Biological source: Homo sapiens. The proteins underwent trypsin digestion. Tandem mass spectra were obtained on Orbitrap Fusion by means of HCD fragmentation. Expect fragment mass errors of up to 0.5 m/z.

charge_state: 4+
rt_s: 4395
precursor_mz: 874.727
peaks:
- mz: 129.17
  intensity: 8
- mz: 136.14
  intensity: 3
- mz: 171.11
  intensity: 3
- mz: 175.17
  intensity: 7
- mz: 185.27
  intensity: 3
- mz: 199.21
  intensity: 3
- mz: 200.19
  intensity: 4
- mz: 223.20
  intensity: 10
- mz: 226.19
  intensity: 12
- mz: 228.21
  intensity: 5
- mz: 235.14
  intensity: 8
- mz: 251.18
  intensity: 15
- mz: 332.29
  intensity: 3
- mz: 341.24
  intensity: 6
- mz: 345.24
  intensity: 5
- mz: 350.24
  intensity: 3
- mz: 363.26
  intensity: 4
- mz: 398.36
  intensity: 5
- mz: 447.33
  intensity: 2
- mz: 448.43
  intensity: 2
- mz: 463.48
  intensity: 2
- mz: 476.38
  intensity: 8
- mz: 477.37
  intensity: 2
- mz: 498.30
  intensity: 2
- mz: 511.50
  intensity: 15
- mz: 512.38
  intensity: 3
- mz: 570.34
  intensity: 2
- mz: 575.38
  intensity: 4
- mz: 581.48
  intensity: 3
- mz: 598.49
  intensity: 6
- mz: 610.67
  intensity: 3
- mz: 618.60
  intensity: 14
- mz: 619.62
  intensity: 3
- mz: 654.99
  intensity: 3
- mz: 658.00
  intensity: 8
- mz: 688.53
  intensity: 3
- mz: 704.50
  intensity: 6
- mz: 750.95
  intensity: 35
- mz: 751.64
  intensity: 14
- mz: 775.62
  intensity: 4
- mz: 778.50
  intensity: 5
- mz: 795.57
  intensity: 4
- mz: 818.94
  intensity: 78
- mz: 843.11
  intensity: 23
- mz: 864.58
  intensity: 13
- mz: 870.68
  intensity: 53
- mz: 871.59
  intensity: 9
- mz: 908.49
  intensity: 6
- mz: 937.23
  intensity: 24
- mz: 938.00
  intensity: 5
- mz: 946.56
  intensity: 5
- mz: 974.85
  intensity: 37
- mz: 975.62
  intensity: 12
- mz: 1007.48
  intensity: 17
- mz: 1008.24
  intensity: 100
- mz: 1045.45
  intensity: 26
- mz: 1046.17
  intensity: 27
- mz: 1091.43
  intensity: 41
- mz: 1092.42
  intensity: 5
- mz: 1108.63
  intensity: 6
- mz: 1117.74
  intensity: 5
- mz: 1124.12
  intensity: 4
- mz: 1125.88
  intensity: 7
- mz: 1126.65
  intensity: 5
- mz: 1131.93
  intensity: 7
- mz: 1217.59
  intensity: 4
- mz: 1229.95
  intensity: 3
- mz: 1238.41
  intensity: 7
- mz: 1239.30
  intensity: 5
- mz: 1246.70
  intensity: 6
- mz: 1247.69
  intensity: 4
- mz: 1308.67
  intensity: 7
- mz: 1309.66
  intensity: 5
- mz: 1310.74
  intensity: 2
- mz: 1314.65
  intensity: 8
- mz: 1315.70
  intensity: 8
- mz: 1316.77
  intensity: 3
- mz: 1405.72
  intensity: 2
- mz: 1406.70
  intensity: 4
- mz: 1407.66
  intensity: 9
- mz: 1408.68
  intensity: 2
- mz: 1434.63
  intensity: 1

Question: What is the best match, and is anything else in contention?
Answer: KPHIVISMPQDFRPVSSIIDVDILPETHRR
Confidence: very strong, 99%

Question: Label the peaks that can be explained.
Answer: 175.17 -> y1+, 226.19 -> b2+, 235.14 -> y3++, 363.26 -> b3+, 398.36 -> y6++, 476.38 -> b4+, 477.37 -> b4+ isotope, 511.50 -> y8++, 575.38 -> b5+, 618.60 -> y10++, 688.53 -> b6+, 750.95 -> y19+++, 795.57 -> y6+, 864.58 -> b15-H2O++ or y22+++, 908.49 -> y7+, 937.23 -> y24+++, 974.85 -> y25+++, 1008.24 -> b18-H2O++, 1045.45 -> y27+++, 1125.88 -> y19++, 1217.59 -> y10-H2O+, 1246.70 -> b11+, 1247.69 -> b11+ isotope